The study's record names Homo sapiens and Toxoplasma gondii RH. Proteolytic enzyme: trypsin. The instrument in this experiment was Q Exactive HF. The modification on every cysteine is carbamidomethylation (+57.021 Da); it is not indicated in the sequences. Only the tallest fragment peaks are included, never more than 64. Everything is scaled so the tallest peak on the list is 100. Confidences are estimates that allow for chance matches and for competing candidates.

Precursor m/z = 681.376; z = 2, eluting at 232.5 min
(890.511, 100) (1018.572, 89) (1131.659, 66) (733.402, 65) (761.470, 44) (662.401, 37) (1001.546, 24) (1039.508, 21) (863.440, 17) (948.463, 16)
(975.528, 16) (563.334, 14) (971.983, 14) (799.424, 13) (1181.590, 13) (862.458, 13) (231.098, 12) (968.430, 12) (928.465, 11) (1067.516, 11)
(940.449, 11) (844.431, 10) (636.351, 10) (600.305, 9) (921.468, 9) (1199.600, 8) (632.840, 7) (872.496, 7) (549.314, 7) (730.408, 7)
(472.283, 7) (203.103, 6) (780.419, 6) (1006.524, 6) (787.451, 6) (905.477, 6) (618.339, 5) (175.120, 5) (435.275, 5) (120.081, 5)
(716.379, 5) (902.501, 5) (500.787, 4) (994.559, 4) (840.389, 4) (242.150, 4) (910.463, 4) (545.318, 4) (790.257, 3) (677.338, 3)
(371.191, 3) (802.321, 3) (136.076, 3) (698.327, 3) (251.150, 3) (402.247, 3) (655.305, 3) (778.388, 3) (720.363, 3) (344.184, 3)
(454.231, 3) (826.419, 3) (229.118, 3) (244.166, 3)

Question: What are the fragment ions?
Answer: y1 175.120, y3 435.275, y4 563.334, y5 662.401, y6 761.470, y7 890.511, y8 1018.572, y9 1131.659, b2 231.098, b3 344.184, b7 799.424, y4-18 545.318, y7-18 872.496, y8-17 1001.546, y8-18^2 500.787, b4-18 454.231, b8-17 910.463, a2 203.103, internal EV 229.118, internal LQ 242.150, internal ELQ 371.191, imm(F) 120.081

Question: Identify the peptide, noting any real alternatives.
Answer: TELQEVVQFLR, very strong, 99%

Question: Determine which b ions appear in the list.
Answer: b2, b3 and b7.

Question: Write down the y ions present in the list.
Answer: y1, y3, y4, y5, y6, y7, y8 and y9.

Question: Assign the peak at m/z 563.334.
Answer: Identity of m/z 563.334: y4 - the last 4 residues (QFLR), charge 1+.